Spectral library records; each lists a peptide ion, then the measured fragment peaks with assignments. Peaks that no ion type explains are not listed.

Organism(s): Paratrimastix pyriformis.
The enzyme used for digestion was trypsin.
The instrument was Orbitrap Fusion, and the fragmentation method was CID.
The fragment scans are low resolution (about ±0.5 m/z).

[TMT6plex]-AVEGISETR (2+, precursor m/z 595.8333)
259.2 | 13 (y2-NH3) / 273.2 | 7 (a1) / 276.2 | 93 (y2) / 301.3 | 16 (b1) /
400.2 | 16 (b2) / 501.3 | 8 (a3) / 529.3 | 35 (b3) / 586.8 | 90 (prec-H2O++) /
662.3 | 34 (y6) / 699.4 | 44 (b5) / 786.5 | 21 (b6) / 791.4 | 14 (y7) /
887.5 | 10 (a7) / 890.5 | 26 (y8) / 915.6 | 100 (b7) / 1016.5 | 24 (b8) /
1017.6 | 15 (b8 M+1)
Probability: 99%

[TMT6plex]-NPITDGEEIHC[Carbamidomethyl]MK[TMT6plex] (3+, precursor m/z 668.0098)
344.3 | 20 (b1) / 376.3 | 70 (y1) / 402.8 | 88 (y4++) / 507.3 | 87 (y2) /
543.3 | 17 (b8++) / 554.3 | 28 (b3) / 616.8 | 86 (y8++) / 724.9 | 20 (y10++) /
748.3 | 22 (b11++) / 770.4 | 91 (b5) / 804.4 | 100 (y4) / 830.1 | 39 (y12++) /
956.6 | 28 (b7) / 1085.7 | 82 (b8) / 1198.7 | 81 (b9) / 1199.9 | 15 (b9 M+1)
Probability: 99%

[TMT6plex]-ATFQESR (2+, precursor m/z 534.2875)
158.1 | 5 (y1-NH3) / 175.2 | 6 (y1) / 244.1 | 3 (y2-H2O) / 245.2 | 7 (y2-NH3) /
262.2 | 76 (y2) / 273.2 | 4 (a1) / 301.2 | 5 (b1) / 402.4 | 8 (b2) /
403.4 | 2 (b2 M+1) / 502.3 | 26 (y4-NH3) / 525.3 | 30 (prec-H2O++) / 549.3 | 6 (b3) /
677.3 | 30 (b4) / 767.4 | 10 (y6) / 806.4 | 100 (b5) / 893.5 | 17 (b6)
Probability: 99%

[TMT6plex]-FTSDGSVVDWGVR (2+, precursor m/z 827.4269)
349.3 | 3 (a1) / 377.3 | 7 (b1) / 378.3 | 2 (b1 M+1) / 478.3 | 4 (b2) /
500.3 | 7 (y4-NH3) / 517.3 | 100 (y4) / 565.3 | 3 (b3) / 632.4 | 3 (y5) /
680.4 | 45 (b4) / 737.3 | 3 (b5) / 738.4 | 1 (b5 M+1) / 796.5 | 4 (a6) /
923.5 | 6 (b7) / 974.5 | 28 (y9) / 1022.6 | 6 (b8) / 1119.6 | 2 (b9-H2O) /
1137.7 | 59 (b9) / 1176.7 | 3 (y11) / 1277.7 | 4 (y12)
Probability: 99%